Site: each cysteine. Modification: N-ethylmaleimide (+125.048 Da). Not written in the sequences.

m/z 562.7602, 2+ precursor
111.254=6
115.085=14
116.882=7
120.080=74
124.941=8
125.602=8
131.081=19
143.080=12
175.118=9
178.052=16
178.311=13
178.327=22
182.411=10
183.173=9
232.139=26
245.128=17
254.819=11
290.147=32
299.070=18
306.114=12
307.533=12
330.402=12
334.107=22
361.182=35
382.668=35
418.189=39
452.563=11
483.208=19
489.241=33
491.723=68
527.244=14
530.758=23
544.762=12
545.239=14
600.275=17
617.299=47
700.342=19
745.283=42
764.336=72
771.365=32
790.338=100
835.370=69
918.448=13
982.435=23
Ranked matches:
* AAFAM[+15.9949]QQEGR - confident, 99%
Mods: oxidation on M5
Monoisotopic mass: 1123.5080 Da
Cleavages seen: 9 of 9
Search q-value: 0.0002
Precursor neutral mass: 1123.506 Da
Residues the ladder does not order: none
Ion assignments:
| m/z | ion |
|---|---|
| 175.12 | y1 |
| 232.14 | y2 |
| 489.24 | y4 |
| 617.30 | y5 |
| 382.67 | y6 2+ |
| 835.37 | y7 |
| 418.19 | y7 2+ |
| 982.44 | y8 |
| 491.72 | y8 2+ |
| 527.24 | y9 2+ |
| 143.08 | b2 |
| 290.15 | b3 |
| 361.18 | b4 |
| 764.34 | b7 |
| 600.28 | y5-NH3 |
| 483.21 | y8-NH3 2+ |
| 700.34 | b7-CH4SO |
| 115.09 | a2 |
| 530.76 | p-CH4SO 2+ |
| 120.08 | imm. F |

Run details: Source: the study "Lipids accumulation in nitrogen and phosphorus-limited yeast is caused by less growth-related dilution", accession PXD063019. Species in the dataset: Yarrowia lipolytica and Rhodotorula toruloides. Sample conditions: strain: IFO0880; material: cells; method: label-free data-dependent acquisition, Orbitrap Fusion Lumos. Digestion: trypsin. Fragmented by HCD.